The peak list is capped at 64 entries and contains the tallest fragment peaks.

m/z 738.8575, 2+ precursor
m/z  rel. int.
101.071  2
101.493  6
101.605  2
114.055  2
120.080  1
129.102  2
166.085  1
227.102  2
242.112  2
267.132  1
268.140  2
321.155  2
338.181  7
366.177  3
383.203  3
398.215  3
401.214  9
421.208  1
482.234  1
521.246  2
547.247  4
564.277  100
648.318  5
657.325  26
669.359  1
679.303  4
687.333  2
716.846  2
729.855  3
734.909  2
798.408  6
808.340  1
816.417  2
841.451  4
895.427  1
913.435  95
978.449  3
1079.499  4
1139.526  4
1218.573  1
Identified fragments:
ion	m/z
y2	338.181
y4	564.277
y5	679.303
y6	808.340
y8	978.449
y9	1079.499
b1	114.055
b2	242.112
b3	398.215
b6	669.359
b7	798.408
b8	913.435
b10	1139.526
b11 2+	648.318
y2-NH3	321.155
y4-NH3	547.247
y10-NH3	1218.573
b4-NH3	482.234
b8-H2O	895.427
precursor-H2O 2+	729.855
int. PE	227.102
int. PER	383.203
imm(Q)	101.071
What it could be:
  (+42.01)-AQRTGLEDPERY - 99%
Modifications: acetylation on the N-terminus | Elemental formula: C62H97N19O23 | Theoretical neutral mass: 1475.7005 Da | Error: -0.0 ppm | From protein: Myosin-10 (MYH10, P35580) | Organism: Homo sapiens | Stretches of unproven order: G5-L6, P9-E10

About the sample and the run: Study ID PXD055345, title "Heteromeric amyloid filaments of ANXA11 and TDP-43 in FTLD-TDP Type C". Organism(s): Homo sapiens. Sample conditions: material: prefrontal cortex, sarkosyl-insoluble filament extract; clinical group: FTLD-TDP type C; extract: sarkosyl-insoluble, chymotrypsin digest; fraction: 1. Digestion was done with chymotrypsin. The fragmentation method was HCD, and the measurements were made on Q Exactive Plus.